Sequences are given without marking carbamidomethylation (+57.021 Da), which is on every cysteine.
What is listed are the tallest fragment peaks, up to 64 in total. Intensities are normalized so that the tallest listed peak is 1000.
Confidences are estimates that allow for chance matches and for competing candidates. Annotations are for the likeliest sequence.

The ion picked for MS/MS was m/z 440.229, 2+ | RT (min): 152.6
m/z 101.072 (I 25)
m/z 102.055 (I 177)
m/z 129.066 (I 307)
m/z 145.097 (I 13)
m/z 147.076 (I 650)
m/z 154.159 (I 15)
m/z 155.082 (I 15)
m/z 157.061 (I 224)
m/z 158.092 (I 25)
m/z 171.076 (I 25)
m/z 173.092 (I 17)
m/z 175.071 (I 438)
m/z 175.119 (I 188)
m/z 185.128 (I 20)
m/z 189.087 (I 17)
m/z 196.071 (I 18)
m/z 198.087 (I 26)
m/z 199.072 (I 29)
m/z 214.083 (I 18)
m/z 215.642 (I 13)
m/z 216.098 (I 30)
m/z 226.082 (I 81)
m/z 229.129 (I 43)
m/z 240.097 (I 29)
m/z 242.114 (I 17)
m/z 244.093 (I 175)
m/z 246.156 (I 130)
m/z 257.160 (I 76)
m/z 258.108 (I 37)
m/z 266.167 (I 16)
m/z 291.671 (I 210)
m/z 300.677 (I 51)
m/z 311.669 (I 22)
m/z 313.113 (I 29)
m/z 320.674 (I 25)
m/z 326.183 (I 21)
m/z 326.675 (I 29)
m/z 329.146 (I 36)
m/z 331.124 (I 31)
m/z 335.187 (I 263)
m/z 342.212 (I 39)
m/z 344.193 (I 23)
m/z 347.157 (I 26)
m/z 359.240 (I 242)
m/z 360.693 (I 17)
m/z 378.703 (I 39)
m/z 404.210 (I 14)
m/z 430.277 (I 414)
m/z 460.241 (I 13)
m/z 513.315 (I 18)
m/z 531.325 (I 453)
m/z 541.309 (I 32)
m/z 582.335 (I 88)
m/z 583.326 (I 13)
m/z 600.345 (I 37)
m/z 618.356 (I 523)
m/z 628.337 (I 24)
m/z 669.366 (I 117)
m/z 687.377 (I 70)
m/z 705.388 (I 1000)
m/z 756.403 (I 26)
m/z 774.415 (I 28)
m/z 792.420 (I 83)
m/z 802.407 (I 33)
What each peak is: 175.119 [y1+ +R]; 246.156 [y2+ +A]; 359.240 [y3+ +L]; 430.277 [y4+ +A]; 215.642 [y4++]; 531.325 [y5+ +T]; 266.167 [y5++]; 618.356 [y6+ +S]; 705.388 [y7+ +S]; 792.420 [y8+ +S]; 175.071 [b2+ +SS]; 158.092 [y1-NH3+]; 229.129 [y2-NH3+]; 342.212 [y3-NH3+]; 513.315 [y5-H2O+]; 257.160 [y5-H2O++]; 600.345 [y6-H2O+]; 300.677 [y6-H2O++]; 687.377 [y7-H2O+]; 344.193 [y7-H2O++]; 774.415 [y8-H2O+]; 157.061 [b2-H2O+]; 244.093 [b3-H2O+]; 331.124 [b4-H2O+]; 147.076 [a2+]; 145.097 [int TA-CO]; 155.082 [int TA-H2O]; 171.076 [int ST-H2O]; 173.092 [int TA]; 185.128 [int AL]; 189.087 [int ST]; 347.157 [int SSTA]
Candidate: SSSSTALAR
ID confidence: almost certain, 99%
Molecular formula: C34H62N12O15 | Monoisotopic mass: 878.4458 Da | Bonds covered: 8 of 8 | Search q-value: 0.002 | Protein match: Mitochondrial amidoxime reducing component 2 (Mtarc2, Q922Q1) | Location: 3-11

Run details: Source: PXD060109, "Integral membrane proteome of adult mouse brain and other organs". Sample species: Mus musculus. The sample: genotype: wild type; material: kidney; extract: integral membrane fraction (carbonate-extracted); time: adult. The peptides result from digestion with trypsin.